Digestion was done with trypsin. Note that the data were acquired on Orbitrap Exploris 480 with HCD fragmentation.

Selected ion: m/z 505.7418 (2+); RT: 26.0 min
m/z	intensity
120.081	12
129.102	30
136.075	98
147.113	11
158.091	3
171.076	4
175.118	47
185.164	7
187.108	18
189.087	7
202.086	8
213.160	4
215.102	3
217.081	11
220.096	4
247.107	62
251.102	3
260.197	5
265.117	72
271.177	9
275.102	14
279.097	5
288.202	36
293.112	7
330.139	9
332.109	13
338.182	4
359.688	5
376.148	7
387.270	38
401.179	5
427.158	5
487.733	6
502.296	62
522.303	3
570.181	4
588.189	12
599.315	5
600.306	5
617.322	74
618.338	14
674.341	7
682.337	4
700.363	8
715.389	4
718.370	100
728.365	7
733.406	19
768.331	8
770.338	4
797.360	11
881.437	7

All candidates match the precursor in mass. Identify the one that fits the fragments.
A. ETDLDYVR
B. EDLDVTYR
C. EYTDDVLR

Best fit: C
Matched b and y ions by option: 2 for A, 3 for B and 9 for C.

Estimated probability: 0.99
Marked peaks: 175.12 [y1], 288.20 [y2], 387.27 [y3], 502.30 [y4], 617.32 [y5], 718.37 [y6], 359.69 [y6 2+], 881.44 [y7], 293.11 [b2], 158.09 [y1-NH3], 271.18 [y2-NH3], 599.32 [y5-H2O], 700.36 [y6-H2O], 275.10 [b2-H2O], 376.15 [b3-H2O], 265.12 [a2], 185.16 [int(VL-CO)], 187.11 [int(DV-CO)], 189.09 [int(TD-CO)], 213.16 [int(VL)], 215.10 [int(DV)], 217.08 [int(TD)], 332.11 [int(TDD)], 136.08 [immonium Y]